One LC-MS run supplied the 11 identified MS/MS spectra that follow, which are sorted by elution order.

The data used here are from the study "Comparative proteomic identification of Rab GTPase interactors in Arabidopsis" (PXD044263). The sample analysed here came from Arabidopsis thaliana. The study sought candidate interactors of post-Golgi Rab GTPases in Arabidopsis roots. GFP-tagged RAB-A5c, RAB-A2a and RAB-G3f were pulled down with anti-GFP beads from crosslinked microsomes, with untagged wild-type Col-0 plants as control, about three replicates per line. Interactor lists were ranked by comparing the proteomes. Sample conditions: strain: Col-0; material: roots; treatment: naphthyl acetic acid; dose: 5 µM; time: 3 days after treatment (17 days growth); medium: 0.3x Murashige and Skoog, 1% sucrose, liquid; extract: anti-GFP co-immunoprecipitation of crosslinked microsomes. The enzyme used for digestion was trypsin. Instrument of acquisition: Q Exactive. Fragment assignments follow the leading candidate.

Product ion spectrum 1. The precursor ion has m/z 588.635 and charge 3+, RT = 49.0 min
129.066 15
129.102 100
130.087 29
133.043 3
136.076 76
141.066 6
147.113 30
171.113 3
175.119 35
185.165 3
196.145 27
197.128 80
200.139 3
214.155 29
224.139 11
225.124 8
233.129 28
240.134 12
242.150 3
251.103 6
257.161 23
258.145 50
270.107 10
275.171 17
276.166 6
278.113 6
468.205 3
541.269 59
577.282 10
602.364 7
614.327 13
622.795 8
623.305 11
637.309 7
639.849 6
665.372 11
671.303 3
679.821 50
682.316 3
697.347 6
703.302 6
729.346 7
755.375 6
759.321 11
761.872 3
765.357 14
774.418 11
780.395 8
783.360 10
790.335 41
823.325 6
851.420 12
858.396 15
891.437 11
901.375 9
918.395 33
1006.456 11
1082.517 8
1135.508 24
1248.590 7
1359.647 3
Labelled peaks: [(147.113, "y1+ +K"), (275.171, "y2+ +Q"), (665.372, "y5+ +YNI"), (780.395, "y6+ +D"), (851.420, "y7+ +A"), (639.849, "y11++"), (697.347, "y12++ +D"), (761.872, "y13++ +E"), (242.150, "b2+ +QL"), (129.102, "y1-H2O+"), (130.087, "y1-NH3+"), (257.161, "y2-H2O+"), (258.145, "y2-NH3+"), (224.139, "b2-H2O+"), (225.124, "b2-NH3+"), (468.205, "b4-H2O+"), (682.316, "b6-NH3+"), (783.360, "b7-NH3+"), (1082.517, "b10-NH3+"), (541.269, "b10-H2O++"), (622.795, "b11-H2O++"), (679.821, "b12-H2O++"), (214.155, "a2+"), (278.113, "int YN"), (136.076, "imm(Y)")]
Plausible peptides:
  QLEDGRTLADYNIQK | confident
Formula: C75H122N22O27; Calculated monoisotopic mass: 1762.8850 Da; Bond coverage: 8 of 14; Observed mass: 1762.883 Da

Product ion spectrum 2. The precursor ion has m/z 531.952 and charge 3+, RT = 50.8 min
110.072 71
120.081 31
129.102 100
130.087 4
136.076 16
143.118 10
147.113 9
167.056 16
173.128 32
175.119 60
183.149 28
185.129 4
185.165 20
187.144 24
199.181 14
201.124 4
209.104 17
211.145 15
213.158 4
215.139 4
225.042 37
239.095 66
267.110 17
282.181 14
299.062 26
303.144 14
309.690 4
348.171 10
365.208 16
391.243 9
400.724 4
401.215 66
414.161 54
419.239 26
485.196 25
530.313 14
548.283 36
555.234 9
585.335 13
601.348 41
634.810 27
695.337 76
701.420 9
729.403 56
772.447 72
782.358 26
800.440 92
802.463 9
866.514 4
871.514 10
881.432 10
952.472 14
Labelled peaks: [(414.161, "y3+ +HEE"), (485.196, "y4+ +A"), (695.337, "y6+ +PL"), (348.171, "y6++"), (530.313, "b4+"), (601.348, "b5+ +A"), (729.403, "b6+ +Q"), (365.208, "b6++"), (800.440, "b7+ +A"), (400.724, "b7++"), (303.144, "b2-NH3+"), (772.447, "a7+"), (282.181, "int PLA"), (419.239, "int PLAH"), (548.283, "int PLAHE"), (110.072, "imm(H)"), (136.076, "imm(Y)")]
Plausible peptides:
  YRPLAQAVPLAHEE | confident
Formula: C72H112N20O21; Calculated monoisotopic mass: 1592.8311 Da; Bond coverage: 7 of 13; Observed mass: 1592.834 Da

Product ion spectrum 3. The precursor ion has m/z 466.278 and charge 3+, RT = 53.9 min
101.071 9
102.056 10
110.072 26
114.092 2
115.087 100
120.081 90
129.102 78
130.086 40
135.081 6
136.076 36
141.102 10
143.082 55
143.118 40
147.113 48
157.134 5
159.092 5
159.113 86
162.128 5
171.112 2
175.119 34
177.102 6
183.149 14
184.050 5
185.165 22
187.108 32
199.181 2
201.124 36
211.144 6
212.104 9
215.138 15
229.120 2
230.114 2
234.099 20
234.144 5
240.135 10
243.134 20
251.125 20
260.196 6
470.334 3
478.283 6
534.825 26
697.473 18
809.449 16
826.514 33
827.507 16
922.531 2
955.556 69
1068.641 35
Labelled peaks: [(147.113, "y1+ +K"), (260.196, "y2+ +L"), (470.334, "y4+ +PL"), (697.473, "y6+ +AR"), (826.514, "y7+ +E"), (955.556, "y8+ +E"), (478.283, "y8++"), (1068.641, "y9+ +I"), (534.825, "y9++"), (143.082, "b2+ +AA"), (230.114, "b3+ +S"), (129.102, "y1-H2O+"), (130.086, "y1-NH3+"), (212.104, "b3-H2O+"), (115.087, "a2+"), (102.056, "imm(E)")]
Plausible peptides:
  AASVIEEARPLLK | confident
Formula: C62H109N17O19; Calculated monoisotopic mass: 1395.8086 Da; Bond coverage: 9 of 12; Organism: Arabidopsis thaliana; Observed mass: 1395.812 Da

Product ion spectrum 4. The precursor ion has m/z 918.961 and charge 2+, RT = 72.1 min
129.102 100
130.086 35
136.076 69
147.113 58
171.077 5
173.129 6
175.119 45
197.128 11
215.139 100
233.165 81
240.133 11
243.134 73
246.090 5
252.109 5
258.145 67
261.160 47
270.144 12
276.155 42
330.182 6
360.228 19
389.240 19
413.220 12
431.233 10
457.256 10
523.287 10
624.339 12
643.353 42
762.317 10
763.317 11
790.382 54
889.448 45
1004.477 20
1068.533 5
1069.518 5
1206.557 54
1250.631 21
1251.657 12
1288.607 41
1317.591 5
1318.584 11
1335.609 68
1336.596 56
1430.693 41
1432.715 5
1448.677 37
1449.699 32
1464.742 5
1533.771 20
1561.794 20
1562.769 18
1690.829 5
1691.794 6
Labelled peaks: [(147.113, "y1+ +K"), (276.155, "y2+ +E"), (389.240, "y3+ +L"), (1250.631, "y10+"), (243.134, "b2+ +EL"), (1206.557, "b10+"), (1335.609, "b11+ +E"), (1448.677, "b12+ +L"), (1561.794, "b13+ +L"), (1690.829, "b14+ +E"), (129.102, "y1-H2O+"), (130.086, "y1-NH3+"), (258.145, "y2-H2O+"), (1317.591, "b11-H2O+"), (1318.584, "b11-NH3+"), (1430.693, "b12-H2O+"), (215.139, "a2+"), (1533.771, "a13+"), (246.090, "int MN")]
Plausible peptides:
  ELMNVSNRFDELLEK | confident
Formula: C79H129N21O27S; Calculated monoisotopic mass: 1835.9087 Da; Bond coverage: 7 of 14; Organism: Arabidopsis thaliana; Observed mass: 1835.907 Da

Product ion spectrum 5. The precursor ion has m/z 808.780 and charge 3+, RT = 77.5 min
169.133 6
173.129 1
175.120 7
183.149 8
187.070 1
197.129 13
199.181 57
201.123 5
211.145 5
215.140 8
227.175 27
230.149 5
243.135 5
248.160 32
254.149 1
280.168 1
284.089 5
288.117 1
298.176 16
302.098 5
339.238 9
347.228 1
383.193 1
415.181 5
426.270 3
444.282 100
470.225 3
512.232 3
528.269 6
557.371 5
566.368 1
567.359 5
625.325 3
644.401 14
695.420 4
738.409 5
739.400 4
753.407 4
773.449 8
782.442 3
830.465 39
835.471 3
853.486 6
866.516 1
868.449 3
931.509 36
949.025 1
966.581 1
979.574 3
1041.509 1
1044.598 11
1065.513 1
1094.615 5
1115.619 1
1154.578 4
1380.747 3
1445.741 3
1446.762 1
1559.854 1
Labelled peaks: [(248.160, "y2+ +TK"), (347.228, "y3+ +V"), (444.282, "y4+ +P"), (557.371, "y5+ +L"), (644.401, "y6+ +S"), (773.449, "y7+ +E"), (830.465, "y8+ +G"), (931.509, "y9+ +T"), (1044.598, "y10+ +L"), (1115.619, "y11+ +A"), (1445.741, "y14+ +DQS"), (949.025, "y18++"), (227.175, "b2+ +LL"), (528.269, "b5+ +EGD"), (625.325, "b6+ +P"), (738.409, "b7+ +L"), (979.574, "b9+ +KI"), (1094.615, "b10+ +D"), (1380.747, "b13+ +QSA"), (230.149, "y2-H2O+"), (426.270, "y4-H2O+"), (835.471, "y16-NH3++"), (199.181, "a2+"), (169.133, "int PV-CO"), (173.129, "int SL-CO"), (183.149, "int PL-CO"), (187.070, "int EG"), (197.129, "int PV"), (201.123, "int SL"), (211.145, "int PL"), (215.140, "int LT"), (243.135, "int LE"), (280.168, "int SLP-H2O"), (284.089, "int EGD-H2O"), (298.176, "int SLP"), (302.098, "int EGD"), (339.238, "int PLK"), (383.193, "int GDPL"), (415.181, "int LEGD")]
Plausible peptides:
  LLEGDPLKIDQSALTGESLPVTK | confident
Formula: C107H182N26O37; Calculated monoisotopic mass: 2423.3159 Da; Bond coverage: 16 of 22; Observed mass: 2423.318 Da

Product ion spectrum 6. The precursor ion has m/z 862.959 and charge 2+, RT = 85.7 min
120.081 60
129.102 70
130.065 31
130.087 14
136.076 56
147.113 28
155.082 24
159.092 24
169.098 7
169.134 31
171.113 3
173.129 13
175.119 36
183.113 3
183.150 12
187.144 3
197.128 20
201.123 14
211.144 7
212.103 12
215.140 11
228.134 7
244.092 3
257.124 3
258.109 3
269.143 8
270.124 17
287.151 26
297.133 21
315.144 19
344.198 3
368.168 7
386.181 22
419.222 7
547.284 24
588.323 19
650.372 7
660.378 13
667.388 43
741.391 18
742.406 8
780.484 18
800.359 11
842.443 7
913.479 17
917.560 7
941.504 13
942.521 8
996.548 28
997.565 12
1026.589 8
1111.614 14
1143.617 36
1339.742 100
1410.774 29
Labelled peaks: [(175.119, "y1+ +R"), (667.388, "y6+"), (996.548, "y9+ +SEL"), (1143.617, "y10+ +F"), (1339.742, "y12+ +PV"), (1410.774, "y13+ +A"), (315.144, "b2+ +QW"), (386.181, "b3+ +A"), (297.133, "b2-H2O+"), (368.168, "b3-H2O+"), (287.151, "a2+"), (155.082, "int GP"), (169.098, "int AP"), (169.134, "int PV-CO"), (171.113, "int LG"), (183.150, "int LP-CO"), (197.128, "int PV"), (211.144, "int LP"), (344.198, "int PVF"), (120.081, "imm(F)"), (159.092, "imm(W)")]
Plausible peptides:
  QWAPVFSELPLGPQR | confident
Formula: C81H121N21O21; Calculated monoisotopic mass: 1723.9046 Da; Bond coverage: 6 of 14; Observed mass: 1723.903 Da

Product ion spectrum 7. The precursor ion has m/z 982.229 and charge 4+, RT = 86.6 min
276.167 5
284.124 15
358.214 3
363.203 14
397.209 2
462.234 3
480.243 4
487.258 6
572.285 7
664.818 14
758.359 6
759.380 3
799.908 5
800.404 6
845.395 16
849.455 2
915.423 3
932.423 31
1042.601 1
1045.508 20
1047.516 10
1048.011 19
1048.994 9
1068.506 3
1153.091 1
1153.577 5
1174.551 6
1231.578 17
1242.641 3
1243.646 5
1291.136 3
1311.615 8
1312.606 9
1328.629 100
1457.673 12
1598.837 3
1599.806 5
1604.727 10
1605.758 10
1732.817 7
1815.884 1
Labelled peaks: [(572.285, "y4+"), (758.359, "y5+ +W"), (845.395, "y6+ +S"), (932.423, "y7+ +S"), (1045.508, "y8+ +L"), (1174.551, "y9+ +E"), (1231.578, "y10+ +G"), (1328.629, "y11+ +P"), (664.818, "y11++"), (1457.673, "y12+ +E"), (1604.727, "y13+ +F"), (1153.577, "y20++"), (480.243, "b5-NH3+"), (1068.506, "b11-H2O+"), (1311.615, "b13-H2O+"), (1312.606, "b13-NH3+"), (1732.817, "b16-NH3+"), (915.423, "b17-NH3++"), (1047.516, "b20-H2O++"), (1048.011, "b20-NH3++"), (1153.091, "b22-NH3++"), (1291.136, "b24-NH3++"), (284.124, "int EPG"), (358.214, "int PLF"), (363.203, "int PPPA"), (397.209, "int PGEL"), (487.258, "int PLFE")]
Plausible peptides:
  QPIGTSAQSTDKDYKEPPPAPLFEPGELSSWSFYR | fairly confident
Formula: C179H261N43O57; Calculated monoisotopic mass: 3924.8846 Da; Bond coverage: 11 of 34; Observed mass: 3924.887 Da

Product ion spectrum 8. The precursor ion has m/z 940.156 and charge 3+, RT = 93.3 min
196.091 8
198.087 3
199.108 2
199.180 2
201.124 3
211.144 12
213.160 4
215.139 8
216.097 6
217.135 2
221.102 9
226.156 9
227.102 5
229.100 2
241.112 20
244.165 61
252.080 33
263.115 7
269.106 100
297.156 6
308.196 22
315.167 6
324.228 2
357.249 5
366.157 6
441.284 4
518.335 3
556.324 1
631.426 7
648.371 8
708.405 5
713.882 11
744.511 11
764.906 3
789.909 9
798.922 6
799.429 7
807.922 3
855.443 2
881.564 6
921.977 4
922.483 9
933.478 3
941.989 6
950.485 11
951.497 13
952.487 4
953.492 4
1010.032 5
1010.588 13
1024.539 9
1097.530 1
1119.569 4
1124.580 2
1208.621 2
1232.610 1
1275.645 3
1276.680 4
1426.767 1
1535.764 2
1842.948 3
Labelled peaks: [(244.165, "y2+ +PK"), (357.249, "y3+ +I"), (708.405, "y6+ +GFF"), (1124.580, "y10+"), (269.106, "b2+ +MH"), (366.157, "b3+ +P"), (226.156, "y2-H2O+"), (241.112, "a2+"), (308.196, "int PPI"), (324.228, "int IPL"), (518.335, "int PPIPL")]
Plausible peptides:
  MHPPIPLLLHETAEDTSIDGFFIPK | fairly confident
Formula: C131H200N30O37S; Calculated monoisotopic mass: 2817.4411 Da; Bond coverage: 6 of 24; Observed mass: 2817.446 Da

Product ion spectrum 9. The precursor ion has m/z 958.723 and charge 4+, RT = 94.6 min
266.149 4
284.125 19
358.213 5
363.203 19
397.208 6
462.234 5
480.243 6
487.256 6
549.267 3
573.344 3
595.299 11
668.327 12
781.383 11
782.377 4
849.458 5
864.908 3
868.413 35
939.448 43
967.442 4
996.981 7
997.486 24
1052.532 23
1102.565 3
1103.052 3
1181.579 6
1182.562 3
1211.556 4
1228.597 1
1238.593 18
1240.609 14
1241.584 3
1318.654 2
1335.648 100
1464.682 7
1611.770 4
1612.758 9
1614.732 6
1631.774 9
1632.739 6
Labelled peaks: [(595.299, "y4+"), (781.383, "y5+ +W"), (868.413, "y6+ +S"), (939.448, "y7+ +A"), (1052.532, "y8+ +L"), (1181.579, "y9+ +E"), (1238.593, "y10+ +G"), (1335.648, "y11+ +P"), (668.327, "y11++"), (1464.682, "y12+ +E"), (1611.770, "y13+ +F"), (1228.597, "b12+"), (480.243, "b5-NH3+"), (967.442, "b10-H2O+"), (1211.556, "b12-NH3+"), (1631.774, "b15-NH3+"), (864.908, "b16-NH3++"), (996.981, "b19-H2O++"), (997.486, "b19-NH3++"), (1102.565, "b21-NH3++"), (1240.609, "b23-NH3++"), (266.149, "int PPA"), (284.125, "int EPG"), (358.213, "int PLF"), (363.203, "int PPPA"), (397.208, "int PGEL"), (487.256, "int PLFE"), (573.344, "int PPPAPL")]
Plausible peptides:
  QPIGTSAQSDKDYKEPPPAPLFEPGELASWSFWR | fairly confident
Formula: C177H255N43O53; Calculated monoisotopic mass: 3830.8580 Da; Bond coverage: 11 of 33; Observed mass: 3830.863 Da

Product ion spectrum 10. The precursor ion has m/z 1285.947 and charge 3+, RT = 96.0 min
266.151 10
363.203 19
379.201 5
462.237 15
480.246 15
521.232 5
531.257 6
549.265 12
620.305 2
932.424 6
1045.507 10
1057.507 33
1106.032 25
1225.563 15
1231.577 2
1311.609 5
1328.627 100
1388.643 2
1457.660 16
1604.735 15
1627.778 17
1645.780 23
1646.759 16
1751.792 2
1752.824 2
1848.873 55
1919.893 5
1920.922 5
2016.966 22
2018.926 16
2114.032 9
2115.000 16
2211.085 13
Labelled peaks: [(932.424, "y7+"), (1045.507, "y8+ +L"), (1231.577, "y10+ +GE"), (1328.627, "y11+ +P"), (1457.660, "y12+ +E"), (1604.735, "y13+ +F"), (1751.792, "y14+ +F"), (1848.873, "y15+ +P"), (1919.893, "y16+ +A"), (2016.966, "y17+ +P"), (2114.032, "y18+ +P"), (1057.507, "y18++"), (2211.085, "y19+ +P"), (1106.032, "y19++"), (379.201, "b4+"), (480.246, "b5+ +T"), (1225.563, "b12+"), (1388.643, "b13+ +Y"), (1645.780, "b15+ +KE"), (1311.609, "y11-NH3+"), (462.237, "b5-H2O+"), (549.265, "b6-H2O+"), (620.305, "b7-H2O+"), (1627.778, "b15-H2O+"), (266.151, "int PPA"), (363.203, "int PPPA")]
Plausible peptides:
  (-17.03)-QPIGTSAQTDKDYKEPPPAPFFEPGELSSWSFYR | fairly confident
Formula: C179H251N41O55; Calculated monoisotopic mass: 3854.8104 Da; Bond coverage: 16 of 33; Organism: Arabidopsis thaliana; Observed mass: 3854.819 Da

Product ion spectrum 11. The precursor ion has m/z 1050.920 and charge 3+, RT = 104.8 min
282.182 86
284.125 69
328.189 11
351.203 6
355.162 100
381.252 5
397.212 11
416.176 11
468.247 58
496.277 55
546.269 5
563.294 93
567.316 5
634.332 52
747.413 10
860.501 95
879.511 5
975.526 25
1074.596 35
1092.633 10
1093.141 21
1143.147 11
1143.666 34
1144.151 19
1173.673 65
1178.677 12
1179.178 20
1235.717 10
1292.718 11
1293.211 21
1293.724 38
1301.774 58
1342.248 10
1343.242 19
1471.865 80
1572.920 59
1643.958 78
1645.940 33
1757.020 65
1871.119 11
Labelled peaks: [(563.294, "y4+"), (634.332, "y5+ +A"), (747.413, "y6+ +L"), (860.501, "y7+ +L"), (975.526, "y8+ +D"), (1074.596, "y9+ +V"), (1173.673, "y10+ +V"), (1301.774, "y11+ +K"), (1471.865, "y13+ +GI"), (1572.920, "y14+ +T"), (1643.958, "y15+ +A"), (1757.020, "y16+ +L"), (1092.633, "y20++"), (1143.147, "y21++ +T"), (1178.677, "y22++ +A"), (1292.718, "y24++ +DL"), (1342.248, "y25++ +V"), (284.125, "b3+ +DAP"), (355.162, "b4+ +A"), (468.247, "b5+ +L"), (567.316, "b6+ +V"), (1343.242, "b27++"), (546.269, "y4-NH3+"), (282.182, "int PAL"), (328.189, "int LVD"), (381.252, "int PALV"), (416.176, "int TGQE"), (496.277, "int PALVD"), (1093.141, "y20++ iso1"), (1179.178, "y22++ iso1"), (1293.211, "y24++ iso1"), (1293.724, "y24++ iso2")]
Plausible peptides:
  DAPALVDLATGQEILATGIKVVDLLAPYQR | confident
Formula: C142H236N36O44; Calculated monoisotopic mass: 3149.7336 Da; Bond coverage: 20 of 29; Observed mass: 3149.738 Da